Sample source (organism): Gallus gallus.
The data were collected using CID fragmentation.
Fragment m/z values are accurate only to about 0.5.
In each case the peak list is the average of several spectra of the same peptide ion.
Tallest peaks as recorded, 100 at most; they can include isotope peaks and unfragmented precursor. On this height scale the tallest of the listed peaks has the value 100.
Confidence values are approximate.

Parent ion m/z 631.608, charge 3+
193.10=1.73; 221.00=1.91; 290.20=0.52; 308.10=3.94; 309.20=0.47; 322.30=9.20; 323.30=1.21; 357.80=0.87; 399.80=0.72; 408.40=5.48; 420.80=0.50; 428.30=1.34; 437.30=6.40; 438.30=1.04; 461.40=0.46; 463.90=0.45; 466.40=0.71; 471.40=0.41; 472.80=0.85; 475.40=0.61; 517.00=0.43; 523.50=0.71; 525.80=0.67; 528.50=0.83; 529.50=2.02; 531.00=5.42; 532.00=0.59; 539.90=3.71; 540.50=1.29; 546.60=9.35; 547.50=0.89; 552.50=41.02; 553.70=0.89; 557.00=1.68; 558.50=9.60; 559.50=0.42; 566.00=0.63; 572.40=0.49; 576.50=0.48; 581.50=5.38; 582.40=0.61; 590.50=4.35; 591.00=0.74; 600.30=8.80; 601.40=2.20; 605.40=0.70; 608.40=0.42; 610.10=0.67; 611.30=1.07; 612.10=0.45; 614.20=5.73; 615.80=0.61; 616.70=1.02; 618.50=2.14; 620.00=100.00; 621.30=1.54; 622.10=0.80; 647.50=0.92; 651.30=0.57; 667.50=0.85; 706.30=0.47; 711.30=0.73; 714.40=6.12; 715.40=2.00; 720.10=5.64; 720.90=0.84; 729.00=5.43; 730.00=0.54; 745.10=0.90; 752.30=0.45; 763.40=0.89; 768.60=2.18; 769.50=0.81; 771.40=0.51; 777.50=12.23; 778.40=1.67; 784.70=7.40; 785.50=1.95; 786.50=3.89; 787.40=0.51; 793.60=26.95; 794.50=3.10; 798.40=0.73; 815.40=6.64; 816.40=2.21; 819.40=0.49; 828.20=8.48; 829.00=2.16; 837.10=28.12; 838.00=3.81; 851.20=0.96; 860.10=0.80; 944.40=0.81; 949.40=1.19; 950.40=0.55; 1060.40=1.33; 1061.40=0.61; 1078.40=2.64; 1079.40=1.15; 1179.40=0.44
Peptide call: GYSPDKDWETNYDFR, 0.99
Formula: C85H113N21O29
Theoretical neutral mass: 1891.8013 Da
Bond coverage: 7 of 14
Protein: Vitellogenin-1 (VTG1, P87498)
Protein positions: 694-708
Residues whose order the peaks leave open: G1-Y2, P4-E9, F14-R15
Peak assignments:
b3 308.10
y2 322.30
y6++ 408.40
y3 437.30
y3 iso1 438.30
b9++ 539.90
y13-H2O+++ 552.50
y13+++ 558.50
b10++ 590.50
y4 600.30
y4 iso1 601.40
y5 714.40
y5 iso1 715.40
b12++ 729.00
b13-H2O++ 777.50
b13++ 786.50
y12++ 793.60
y6 815.40
y6 iso1 816.40
y13-H2O++ 828.20
y13++ 837.10
b9 1078.40
b9 iso1 1079.40